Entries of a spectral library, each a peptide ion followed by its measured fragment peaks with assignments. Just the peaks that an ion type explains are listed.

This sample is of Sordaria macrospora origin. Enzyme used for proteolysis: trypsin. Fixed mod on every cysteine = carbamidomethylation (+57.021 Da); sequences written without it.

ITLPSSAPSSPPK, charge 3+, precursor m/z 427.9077
129.102 12 y1-H2O
141.066 4 int(SA-H2O)
147.113 12 y1
157.097 16 int(PS-CO)
159.076 10 int(SA)
183.149 8 int(LP-CO)
185.092 22 int(PS)
187.144 17 a2
197.128 18 b2-H2O
211.145 4 int(LP)
215.139 18 b2
244.165 21 y2
254.114 33 int(PSS-H2O)
272.124 12 int(PSS)
306.671 55 y6^2
310.212 29 b3-H2O
323.207 9 y3-H2O
328.222 3 b3
341.218 97 y3
343.161 7 int(PSSA)
369.177 5 int(PSSP)
410.240 9 y4-H2O
494.297 4 b5-H2O
497.275 3 y5-H2O
515.283 36 y5
581.328 15 b6-H2O
594.323 9 y6-H2O
599.341 6 b6
612.335 100 y6
683.370 4 y7
770.410 3 y8
857.435 5 y9
954.500 3 y10
Conf.: confident

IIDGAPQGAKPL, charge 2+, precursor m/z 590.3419
84.082 7 imm K-NH3
86.097 100 imm L/I
173.055 2 int(DG)
199.180 91 a2
201.123 9 int(ID-CO)
226.119 18 int(PQ)
227.175 21 b2
229.118 9 int(ID)
229.154 27 y2
244.093 17 int(DGA)
257.161 2 int(GAK)
283.141 6 int(PQG)
286.140 5 int(IDG)
342.202 6 b3
354.176 26 int(GAPQ)
355.713 8 y7^2
357.177 27 int(IDGA)
357.249 11 y3
399.222 2 b4
442.265 5 a5
470.258 2 b5
482.274 45 int(PQGAK)
485.311 8 y5
710.418 63 y7
781.446 2 y8
838.481 13 y9
935.489 2 y10-H2O
953.506 54 y10
1066.581 3 y11
Conf.: confident

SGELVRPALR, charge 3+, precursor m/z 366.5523
84.045 9 imm E-H2O
102.055 25 imm E
112.087 7 imm R-NH3
117.066 41 a2
145.061 48 b2
158.092 5 y1-NH3
159.077 8 int(GE-CO)
175.119 41 y1
185.166 9 int(LV-CO)
187.071 15 int(GE)
213.160 2 int(LV)
215.139 9 int(EL-CO)
243.134 3 int(EL)
256.092 4 b3-H2O
256.176 2 int(VR)
271.178 3 y2-NH3
274.103 15 b3
300.156 8 int(GEL)
306.700 11 y5^2
356.233 30 y6^2
369.260 3 int(LVR)
404.263 3 y7-NH3^2
412.777 70 y7^2
439.267 4 y4-NH3
456.293 55 y4
477.298 61 y8^2
496.802 12 y9-H2O^2
505.809 100 y9^2
595.369 22 y5-NH3
694.433 22 y6-NH3
807.520 7 y7-NH3
935.581 23 y8-H2O
Conf.: confident